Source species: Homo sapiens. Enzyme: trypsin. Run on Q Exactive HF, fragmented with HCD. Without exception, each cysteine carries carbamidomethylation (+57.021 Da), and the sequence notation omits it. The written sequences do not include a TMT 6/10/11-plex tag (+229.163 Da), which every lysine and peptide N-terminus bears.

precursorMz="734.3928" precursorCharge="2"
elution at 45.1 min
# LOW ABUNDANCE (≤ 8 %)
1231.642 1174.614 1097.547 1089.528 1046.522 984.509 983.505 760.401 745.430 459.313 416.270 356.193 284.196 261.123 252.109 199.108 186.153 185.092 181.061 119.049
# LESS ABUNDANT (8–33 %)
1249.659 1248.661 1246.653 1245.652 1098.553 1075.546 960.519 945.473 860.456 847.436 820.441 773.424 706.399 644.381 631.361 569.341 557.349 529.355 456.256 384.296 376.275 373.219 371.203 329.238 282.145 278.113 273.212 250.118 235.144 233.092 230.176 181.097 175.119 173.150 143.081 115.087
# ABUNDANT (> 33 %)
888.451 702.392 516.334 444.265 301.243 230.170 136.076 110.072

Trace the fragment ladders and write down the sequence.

Precursor at m/z 734.3928 and 2+, hence neutral mass 1466.771 Da.

In the b series, reading runs from the N-terminus and begins at a proton (1.007):
b1 329.238: +328.231 = V with the terminal +229.16
b2 444.265: +115.027 = D
b3 557.349: +113.084 = L/I
b4 644.381: +87.032 = S
b5 773.424: +129.043 = E
b6 888.451: +115.027 = D
b7 945.473: +57.022 = G
Remaining mass between the last b ion and MH+ - H2O: 504.29 = a gap that fits K(+229.16) + M(+15.99) (order open)

These steps get as far as VDLSEDG<504.29>, leaving the gaps open. Read L as L or I.

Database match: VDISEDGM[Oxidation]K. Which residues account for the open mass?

M[Oxidation]K[TMT6plex] weighs 504.293, for the gap of 504.29.
Calculated mass 1466.769 Da; observed 1466.771 Da.

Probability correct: 0.99
Matched peaks:
tag ion: 230.170
a1: 301.243
b1: 329.238
y1: 376.275
a2: 416.270
b2: 444.265
y2-CH4SO: 459.313
y3-CH4SO: 516.334
a3: 529.355
b3: 557.349
y4-CH4SO: 631.361
b4: 644.381
precursor-CH4SO^2: 702.392
a5: 745.430
y5-CH4SO: 760.401
b5: 773.424
y6-CH4SO: 847.436
a6: 860.456
b6: 888.451
b7: 945.473
y7-CH4SO: 960.519
y8-CH4SO: 1075.546